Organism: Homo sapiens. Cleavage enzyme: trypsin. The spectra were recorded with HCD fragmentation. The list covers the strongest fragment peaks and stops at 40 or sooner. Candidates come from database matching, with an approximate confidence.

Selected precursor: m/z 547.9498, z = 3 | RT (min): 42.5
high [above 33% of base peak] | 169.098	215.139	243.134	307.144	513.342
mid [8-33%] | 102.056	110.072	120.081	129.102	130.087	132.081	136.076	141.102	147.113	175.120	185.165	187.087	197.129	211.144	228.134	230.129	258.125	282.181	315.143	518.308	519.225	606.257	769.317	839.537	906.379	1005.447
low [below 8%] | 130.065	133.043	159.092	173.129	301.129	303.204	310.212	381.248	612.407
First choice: [Acetyl]-SIIPAIVHYSPDC[Carbamidomethyl]K, 99%
Calculated mass: 1640.8232 Da | Mass error: +2.6 ppm | Share of listed intensity explained: 65% | Protein match: L-lactate dehydrogenase C chain (LDHC, P07864) | Observed mass: 1640.828 Da | Order taken from the database: S1-I2, I3-I6, P11-D12
Explained peaks: y1 (147.113) | y2 (307.144) | y4 (519.225) | y5 (606.257) | y6 (769.317) | y7 (906.379) | y8 (1005.447) | b2 (243.134) | y1-H2O (129.102) | y1-NH3 (130.087) | a1 (102.056) | a2 (215.139) | internal PA-CO (141.102) | internal PA (169.098) | internal IP (211.144) | internal IPA (282.181) | internal HY (301.129) | internal PAIV (381.248) | internal PAIVH (518.308) | H immonium (110.072) | C(cam) immonium (133.043) | Y immonium (136.076)
Another precursor seems to contribute: AWGAVVPLVGK, charge 2, m/z 548.83; its peaks: b2 (258.125) | y3 (303.204) | b3 (315.143) | y5 (513.342) | y6 (612.407) | y9 (839.537)